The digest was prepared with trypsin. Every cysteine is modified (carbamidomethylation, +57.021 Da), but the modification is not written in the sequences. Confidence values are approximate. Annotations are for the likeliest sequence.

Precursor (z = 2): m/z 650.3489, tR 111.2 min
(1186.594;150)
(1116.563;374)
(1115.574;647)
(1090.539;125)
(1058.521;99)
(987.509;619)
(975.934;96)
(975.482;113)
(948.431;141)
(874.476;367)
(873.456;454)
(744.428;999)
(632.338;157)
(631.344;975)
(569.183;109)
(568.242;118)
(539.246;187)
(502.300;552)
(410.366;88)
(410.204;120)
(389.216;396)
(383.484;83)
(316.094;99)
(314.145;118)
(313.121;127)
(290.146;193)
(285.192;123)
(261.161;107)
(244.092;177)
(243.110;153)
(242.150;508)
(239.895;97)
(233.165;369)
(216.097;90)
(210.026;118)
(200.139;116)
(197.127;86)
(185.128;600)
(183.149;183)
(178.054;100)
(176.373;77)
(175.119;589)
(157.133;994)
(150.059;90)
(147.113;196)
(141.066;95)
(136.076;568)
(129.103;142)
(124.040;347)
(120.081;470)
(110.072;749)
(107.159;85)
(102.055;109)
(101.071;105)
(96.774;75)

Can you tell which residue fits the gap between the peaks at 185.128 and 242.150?
The gap comes to 57.022. The residue that fits is glycine (G), residue mass 57.021.

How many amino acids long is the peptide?
It contains 12 residues.

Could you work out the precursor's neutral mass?
It is 1298.683 Da, since (m/z − 1.00728) × 2 gives that value.

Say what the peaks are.
744.43: y6 | 157.13: a2 | 631.34: y5 | 1115.57: y10 | 987.51: y8 | 185.13: b2 | 175.12: y1 | 502.30: y4 | 242.15: b3 | 873.46: y7 | 389.22: y3 | 290.15: y2 | 539.25: b6-17 | 244.09: int(NE) | 243.11: int(GAN) | 1186.59: y11 | 410.20: b5-17 | 314.15: int(AGAN) | 102.06: imm(E) | 216.10: int(NE-28)

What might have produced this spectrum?
IAGANEIEIVDR
Match probability: 99%

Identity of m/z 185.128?
Assignment for m/z 185.128: b2, i.e. the first 2 residues (IA), charge 1+.

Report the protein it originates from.
Acriflavin resistance protein (B0X41_04870, A0AB36KC38, Helicobacter pylori), residues 280 to 291 (shared; other genes: 26).